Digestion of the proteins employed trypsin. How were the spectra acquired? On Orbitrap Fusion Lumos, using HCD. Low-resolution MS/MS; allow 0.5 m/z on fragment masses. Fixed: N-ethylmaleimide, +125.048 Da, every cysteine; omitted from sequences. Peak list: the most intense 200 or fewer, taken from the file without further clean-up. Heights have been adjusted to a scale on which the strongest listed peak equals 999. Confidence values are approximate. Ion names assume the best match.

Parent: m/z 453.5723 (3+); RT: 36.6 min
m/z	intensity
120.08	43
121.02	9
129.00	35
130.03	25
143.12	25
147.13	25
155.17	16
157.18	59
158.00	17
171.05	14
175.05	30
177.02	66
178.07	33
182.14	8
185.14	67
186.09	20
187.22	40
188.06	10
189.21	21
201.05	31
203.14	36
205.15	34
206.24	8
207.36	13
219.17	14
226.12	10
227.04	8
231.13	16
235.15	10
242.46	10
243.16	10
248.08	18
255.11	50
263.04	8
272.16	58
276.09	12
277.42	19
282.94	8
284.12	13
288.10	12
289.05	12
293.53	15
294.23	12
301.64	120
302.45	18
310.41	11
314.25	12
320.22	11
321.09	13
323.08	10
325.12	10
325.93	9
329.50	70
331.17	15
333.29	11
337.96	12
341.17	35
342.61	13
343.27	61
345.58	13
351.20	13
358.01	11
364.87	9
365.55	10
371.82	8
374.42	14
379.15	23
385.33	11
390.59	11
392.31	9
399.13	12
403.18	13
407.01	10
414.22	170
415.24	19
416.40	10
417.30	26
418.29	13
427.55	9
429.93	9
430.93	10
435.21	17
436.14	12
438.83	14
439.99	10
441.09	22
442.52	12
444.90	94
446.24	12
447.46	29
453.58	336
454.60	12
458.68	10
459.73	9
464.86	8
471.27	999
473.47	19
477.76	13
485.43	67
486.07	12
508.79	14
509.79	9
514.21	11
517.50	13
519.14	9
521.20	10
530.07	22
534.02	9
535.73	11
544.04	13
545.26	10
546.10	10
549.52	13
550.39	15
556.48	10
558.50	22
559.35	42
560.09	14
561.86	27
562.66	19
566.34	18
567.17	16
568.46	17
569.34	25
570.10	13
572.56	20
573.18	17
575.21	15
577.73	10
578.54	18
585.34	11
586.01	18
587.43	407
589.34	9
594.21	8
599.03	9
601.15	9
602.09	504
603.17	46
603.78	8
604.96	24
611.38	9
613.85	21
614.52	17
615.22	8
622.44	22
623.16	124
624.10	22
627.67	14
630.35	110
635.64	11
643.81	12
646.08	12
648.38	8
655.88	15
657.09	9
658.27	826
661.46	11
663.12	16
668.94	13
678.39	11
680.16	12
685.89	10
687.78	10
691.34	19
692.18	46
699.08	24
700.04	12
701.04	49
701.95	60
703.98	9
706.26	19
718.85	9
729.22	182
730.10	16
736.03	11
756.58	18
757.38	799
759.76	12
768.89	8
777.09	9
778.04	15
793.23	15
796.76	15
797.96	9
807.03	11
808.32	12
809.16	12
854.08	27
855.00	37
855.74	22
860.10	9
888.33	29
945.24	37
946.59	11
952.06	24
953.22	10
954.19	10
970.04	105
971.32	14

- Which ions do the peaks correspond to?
  175.05 [y1 +R], 272.16 [y2 +P], 343.27 [y3 +A], 414.22 [y4 +A], 471.27 [y5 +G], 301.64 [y6(2+) +M], 602.09 [y12(2+)], 417.30 [b3 +RME], 587.43 [b5 +IG], 658.27 [b6 +A], 757.38 [b7 +V], 379.15 [b7(2+)], 888.33 [b8 +M], 444.90 [b8(2+)], 255.11 [y2-NH3], 569.34 [b5-H2O], 129.00 [a1], 630.35 [a6], 415.24 [y4 isotope]

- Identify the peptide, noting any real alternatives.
  RMEIGAVMGAAPR (confidence 0.99)

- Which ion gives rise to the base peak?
  The ion at m/z 471.27 is y5, corresponding to the last 5 residues (GAAPR), charge 1+.

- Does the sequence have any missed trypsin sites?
  The number of missed sites is 1: after R1.

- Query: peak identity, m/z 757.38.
  The peak at m/z 757.38 belongs to b7, i.e. the first 7 residues (RMEIGAV), charge 1+.

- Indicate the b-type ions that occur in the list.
  b3, b5, b6, b7 and b8.